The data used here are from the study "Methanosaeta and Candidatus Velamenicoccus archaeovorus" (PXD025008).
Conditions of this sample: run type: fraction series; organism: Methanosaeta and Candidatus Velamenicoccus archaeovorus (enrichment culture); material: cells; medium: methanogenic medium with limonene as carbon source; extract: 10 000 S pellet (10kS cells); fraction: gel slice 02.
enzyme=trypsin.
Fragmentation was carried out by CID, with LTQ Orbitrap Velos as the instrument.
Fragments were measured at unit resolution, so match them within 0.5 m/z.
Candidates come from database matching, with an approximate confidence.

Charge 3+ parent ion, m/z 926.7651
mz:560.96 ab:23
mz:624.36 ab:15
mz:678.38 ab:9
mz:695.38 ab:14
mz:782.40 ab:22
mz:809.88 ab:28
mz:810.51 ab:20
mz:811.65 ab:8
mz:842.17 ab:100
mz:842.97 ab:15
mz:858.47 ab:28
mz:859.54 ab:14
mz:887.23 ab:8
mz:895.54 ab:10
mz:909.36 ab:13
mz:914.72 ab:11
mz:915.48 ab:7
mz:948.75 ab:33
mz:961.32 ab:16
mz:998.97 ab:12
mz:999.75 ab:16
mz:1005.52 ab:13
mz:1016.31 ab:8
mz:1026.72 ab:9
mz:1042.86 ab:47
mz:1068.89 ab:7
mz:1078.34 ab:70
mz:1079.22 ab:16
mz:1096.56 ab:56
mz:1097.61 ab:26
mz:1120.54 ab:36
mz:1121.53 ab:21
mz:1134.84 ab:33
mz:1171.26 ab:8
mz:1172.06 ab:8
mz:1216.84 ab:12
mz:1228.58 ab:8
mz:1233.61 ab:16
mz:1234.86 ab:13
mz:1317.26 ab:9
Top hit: MSTYMLAEETAATSGNPQLSAWQYK
P(correct): 90%
Elemental formula: C121H184N30O41S2
Calculated mass: 2777.2677 Da
Mass error: +2.1 ppm
Intensity explained: 40%
Bonds covered: 8 of 24
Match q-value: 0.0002
Residues the ladder does not order: M1-L6, A7-A11, A12-N16, P17-Q18, Q23-K25
Labelled peaks:
mz,ion
560.96,y9^2+
624.36,y4
678.38,y5-17
695.38,y5
782.40,y6
895.54,y7
909.36,b8-18
998.97,b19^2+
1005.52,y8-18
1026.72,y19^2+
1042.86,b20^2+
1068.89,b21-18^2+
1078.34,b21^2+
1120.54,y9
1121.53,y9 13C
1171.26,b22^2+
1228.58,b11